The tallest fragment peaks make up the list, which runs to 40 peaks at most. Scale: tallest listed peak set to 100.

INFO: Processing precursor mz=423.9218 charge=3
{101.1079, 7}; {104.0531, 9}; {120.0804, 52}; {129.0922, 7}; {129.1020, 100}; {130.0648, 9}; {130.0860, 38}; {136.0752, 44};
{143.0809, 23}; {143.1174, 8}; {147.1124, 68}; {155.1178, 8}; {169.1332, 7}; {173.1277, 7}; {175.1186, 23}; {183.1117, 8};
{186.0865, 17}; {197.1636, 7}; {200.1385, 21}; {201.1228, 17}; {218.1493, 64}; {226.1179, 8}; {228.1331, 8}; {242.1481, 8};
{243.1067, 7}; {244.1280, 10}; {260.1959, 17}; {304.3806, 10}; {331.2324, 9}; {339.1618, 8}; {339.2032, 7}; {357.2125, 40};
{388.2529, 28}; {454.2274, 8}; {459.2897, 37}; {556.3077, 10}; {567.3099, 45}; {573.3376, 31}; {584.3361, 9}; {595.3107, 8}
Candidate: KDLLNINAGIAK (firm)
Modifications: none
Molecular formula: C56H100N16O17
Error: -1.3 ppm
Intensity explained: 69%
Backbone bonds with an ion: 9 of 11
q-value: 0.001
Neutral mass: 1268.744 Da
Order not shown by the fragments: K1-D2, L4-N5
Ions assigned:
101.1079  a1
129.1020  y1-H2O
130.0860  y1-NH3
147.1124  y1
186.0865  internal NA
200.1385  y2-H2O
201.1228  y2-NH3
218.1493  y2
226.1179  b2-H2O
228.1331  internal LN
242.1481  internal AGI
243.1067  internal NAG
244.1280  b2
331.2324  y3
339.2032  b3-H2O
357.2125  b3
388.2529  y4
459.2897  y5
556.3077  y6-NH3
567.3099  b5-NH3
573.3376  y6
584.3361  b5

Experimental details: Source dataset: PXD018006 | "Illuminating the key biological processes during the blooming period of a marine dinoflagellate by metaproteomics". Sample organism: Prorocentrum donghaiense. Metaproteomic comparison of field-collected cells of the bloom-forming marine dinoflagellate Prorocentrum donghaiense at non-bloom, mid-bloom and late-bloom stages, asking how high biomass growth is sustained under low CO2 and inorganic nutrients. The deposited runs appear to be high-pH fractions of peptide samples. Enzyme used for proteolysis: trypsin. MS/MS on Q Exactive HF, fragmentation by HCD.